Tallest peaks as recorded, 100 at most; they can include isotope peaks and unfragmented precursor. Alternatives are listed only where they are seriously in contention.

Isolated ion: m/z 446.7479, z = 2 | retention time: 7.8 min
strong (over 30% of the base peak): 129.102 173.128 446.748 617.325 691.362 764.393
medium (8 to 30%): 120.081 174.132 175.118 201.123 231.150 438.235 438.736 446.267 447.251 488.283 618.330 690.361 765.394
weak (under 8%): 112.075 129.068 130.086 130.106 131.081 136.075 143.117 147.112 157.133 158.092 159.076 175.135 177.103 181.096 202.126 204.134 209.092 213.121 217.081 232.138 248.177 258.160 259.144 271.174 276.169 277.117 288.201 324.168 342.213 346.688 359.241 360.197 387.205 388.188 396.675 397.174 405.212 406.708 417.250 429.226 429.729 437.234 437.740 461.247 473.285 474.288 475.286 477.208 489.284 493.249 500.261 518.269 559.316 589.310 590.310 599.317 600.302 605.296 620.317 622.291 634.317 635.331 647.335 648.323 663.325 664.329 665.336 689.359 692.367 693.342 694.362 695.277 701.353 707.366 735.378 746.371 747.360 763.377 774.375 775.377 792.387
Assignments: 764.393 y6, 446.748 precursor 2+, 617.325 y5, 438.235 precursor-NH3 2+, 765.394 y6 iso1, 447.251 precursor 2+ iso1, 488.283 y4, 175.118 y1, 618.330 y5 iso1, 120.081 F immonium, 438.736 precursor-NH3 2+ iso1, 359.241 y3, 599.317 y5-H2O, 259.144 b2-NH3, 276.169 b2, 437.740 precursor-H2O 2+, 489.284 y4 iso1, 158.092 y1-NH3, 258.160 b2-H2O, 605.296 b5, 387.205 b3-H2O, 405.212 b3, 277.117 int. FE, 746.371 y6-H2O, 600.302 y5-NH3, 342.213 y3-NH3, 271.174 y2-NH3, 288.201 y2, 701.353 b6-NH3, 747.360 y6-NH3, 248.177 a2, 388.188 b3-NH3
Likeliest peptide: KFEEALR 0.99
Modifications: none; Formula: C40H65N11O12; Precursor mass error: -0.2 ppm; Share of listed intensity explained: 57%

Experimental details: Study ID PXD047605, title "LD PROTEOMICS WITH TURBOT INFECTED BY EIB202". Sampled organism(s): Scophthalmus maximus. Sample details: material: liver lipid droplets; time: 48 hours post-injection; treatment: PBS injection (control). enzyme=trypsin. Fragmentation by HCD; spectra measured on Q Exactive HF.